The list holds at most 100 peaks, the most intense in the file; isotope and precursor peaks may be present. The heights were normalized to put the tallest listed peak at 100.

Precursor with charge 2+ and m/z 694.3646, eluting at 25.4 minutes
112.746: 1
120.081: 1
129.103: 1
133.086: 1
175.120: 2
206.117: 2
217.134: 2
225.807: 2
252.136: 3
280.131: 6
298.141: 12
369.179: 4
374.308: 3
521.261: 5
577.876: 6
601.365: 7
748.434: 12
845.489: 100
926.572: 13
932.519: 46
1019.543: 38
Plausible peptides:
1) (pyro)-QSVASSPFLEALR (firm, 99%)
Calculated mass: 1386.7143 Da
Explained intensity: 86%
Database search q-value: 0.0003
Source protein: Heat shock protein 90 (BN1205_082150, A0A0F7V6Y1)
Location: 477-489
Stretches of unproven order: Q1-V3, L9-L12
Assigned peaks: 845.489 = y7, 932.519 = y8, 1019.543 = y9, 748.434 = y6, 298.141 = b3, 601.365 = y5, 280.131 = b3-H2O, 369.179 = b4, 175.120 = y1, 120.081 = immonium F

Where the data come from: Species in the dataset: Toxoplasma gondii RH and Toxoplasma gondii PRU. The study asks which proteins bind the Toxoplasma gondii MORC protein, a transcriptional repressor of sexual commitment. HA-Flag-tagged MORC was affinity purified from tachyzoites of two strains (RH and Pru, both lacking ku80), and the co-purified proteins were separated by gel and identified by tandem mass spectrometry. Conditions of this sample: genotype: HA-Flag-tagged MORC, ku80 knockout; material: parasite cell extract, affinity purified eluate gel band; treatment: anti-FLAG pull-down of MORC. The enzyme used for digestion was trypsin.